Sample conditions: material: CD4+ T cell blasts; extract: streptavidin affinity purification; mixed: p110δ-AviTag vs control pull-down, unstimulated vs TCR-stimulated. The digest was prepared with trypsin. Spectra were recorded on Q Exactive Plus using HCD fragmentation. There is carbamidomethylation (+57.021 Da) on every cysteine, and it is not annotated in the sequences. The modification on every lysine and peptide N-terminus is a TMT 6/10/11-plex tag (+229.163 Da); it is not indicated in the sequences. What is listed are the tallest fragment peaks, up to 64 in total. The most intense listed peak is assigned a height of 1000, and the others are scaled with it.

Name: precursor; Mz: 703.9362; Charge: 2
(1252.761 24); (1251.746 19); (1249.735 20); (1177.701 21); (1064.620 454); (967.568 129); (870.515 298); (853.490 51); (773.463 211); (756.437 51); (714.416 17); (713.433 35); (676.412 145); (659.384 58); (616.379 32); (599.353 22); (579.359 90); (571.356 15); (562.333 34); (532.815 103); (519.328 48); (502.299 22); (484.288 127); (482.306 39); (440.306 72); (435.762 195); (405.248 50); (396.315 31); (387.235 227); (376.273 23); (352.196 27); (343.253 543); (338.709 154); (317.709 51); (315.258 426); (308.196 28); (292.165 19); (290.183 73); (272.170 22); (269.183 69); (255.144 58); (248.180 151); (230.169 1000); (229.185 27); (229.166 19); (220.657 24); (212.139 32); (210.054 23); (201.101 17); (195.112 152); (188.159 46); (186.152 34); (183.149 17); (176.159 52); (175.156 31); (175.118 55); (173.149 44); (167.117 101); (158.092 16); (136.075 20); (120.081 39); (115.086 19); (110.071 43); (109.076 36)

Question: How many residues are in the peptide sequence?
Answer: Residues: 11.

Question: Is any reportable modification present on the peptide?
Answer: Negative.

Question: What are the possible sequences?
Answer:
1. LPPPPPPPLPR 99%

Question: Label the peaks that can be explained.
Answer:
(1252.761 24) ?; (1251.746 19) ?; (1249.735 20) ?; (1177.701 21) ?; (1064.620 454) y10; (967.568 129) y9; (870.515 298) y8; (853.490 51) y8-NH3; (773.463 211) y7; (756.437 51) y7-NH3; (714.416 17) ?; (713.433 35) ?; (676.412 145) y6; (659.384 58) y6-NH3; (616.379 32) ?; (599.353 22) int. PPPPPL; (579.359 90) y5; (571.356 15) ?; (562.333 34) y5-NH3; (532.815 103) y10++; (519.328 48) ?; (502.299 22) int. PPPPL; (484.288 127) y9++; (482.306 39) y4; (440.306 72) b2; (435.762 195) y8++; (405.248 50) int. PPPL; (396.315 31) ?; (387.235 227) y7++; (376.273 23) ?; (352.196 27) ?; (343.253 543) b1; (338.709 154) y6++; (317.709 51) ?; (315.258 426) a1; (308.196 28) int. PPL; (292.165 19) int. PPP; (290.183 73) y5++; (272.170 22) y2; (269.183 69) ?; (255.144 58) y2-NH3; (248.180 151) ?; (230.169 1000) intact tag; (229.185 27) ?; (229.166 19) ?; (220.657 24) ?; (212.139 32) ?; (210.054 23) ?; (201.101 17) ?; (195.112 152) int. PP; (188.159 46) ?; (186.152 34) ?; (183.149 17) ?; (176.159 52) ?; (175.156 31) ?; (175.118 55) y1; (173.149 44) ?; (167.117 101) int. PP-CO; (158.092 16) y1-NH3; (136.075 20) ?; (120.081 39) ?; (115.086 19) ?; (110.071 43) ?; (109.076 36) ?